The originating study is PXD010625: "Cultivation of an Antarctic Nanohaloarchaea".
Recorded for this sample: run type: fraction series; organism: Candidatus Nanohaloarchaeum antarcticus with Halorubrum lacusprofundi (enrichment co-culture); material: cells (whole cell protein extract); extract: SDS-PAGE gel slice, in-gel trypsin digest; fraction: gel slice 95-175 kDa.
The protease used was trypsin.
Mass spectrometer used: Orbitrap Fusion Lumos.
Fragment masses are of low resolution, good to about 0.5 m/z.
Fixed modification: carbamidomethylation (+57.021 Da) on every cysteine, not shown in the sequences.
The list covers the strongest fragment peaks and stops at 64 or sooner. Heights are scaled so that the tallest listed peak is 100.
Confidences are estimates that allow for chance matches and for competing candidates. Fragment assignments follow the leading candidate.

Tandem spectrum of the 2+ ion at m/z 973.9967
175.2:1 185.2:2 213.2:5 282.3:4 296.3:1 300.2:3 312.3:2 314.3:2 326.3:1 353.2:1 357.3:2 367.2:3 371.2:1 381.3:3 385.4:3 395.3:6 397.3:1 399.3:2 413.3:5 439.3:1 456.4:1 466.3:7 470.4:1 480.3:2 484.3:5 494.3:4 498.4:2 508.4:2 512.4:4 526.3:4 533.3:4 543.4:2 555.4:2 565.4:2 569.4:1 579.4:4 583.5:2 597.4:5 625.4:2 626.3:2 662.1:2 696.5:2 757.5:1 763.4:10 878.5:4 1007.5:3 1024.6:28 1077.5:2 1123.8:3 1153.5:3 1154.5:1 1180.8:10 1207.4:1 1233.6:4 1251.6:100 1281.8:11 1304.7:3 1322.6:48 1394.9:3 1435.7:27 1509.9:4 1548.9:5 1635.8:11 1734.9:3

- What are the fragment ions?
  [(175.2, "y(1)"), (533.3, "y(4)"), (763.4, "y(6)"), (878.5, "y(7)"), (1007.5, "y(8)"), (1251.6, "y(10)"), (1322.6, "y(11)"), (1435.7, "y(12)"), (1548.9, "y(13)"), (1635.8, "y(14)"), (1734.9, "y(15)"), (213.2, "b(2)"), (312.3, "b(3)"), (399.3, "b(4)"), (512.4, "b(5)"), (625.4, "b(6)"), (696.5, "b(7)"), (1233.6, "y(10)-18"), (1304.7, "y(11)-18"), (381.3, "b(4)-18"), (494.3, "b(5)-18"), (185.2, "a(2)"), (484.3, "a(5)"), (597.4, "a(6)")]

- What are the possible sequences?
  VLVSLLAPFEDTEGWDR (prob. 99%)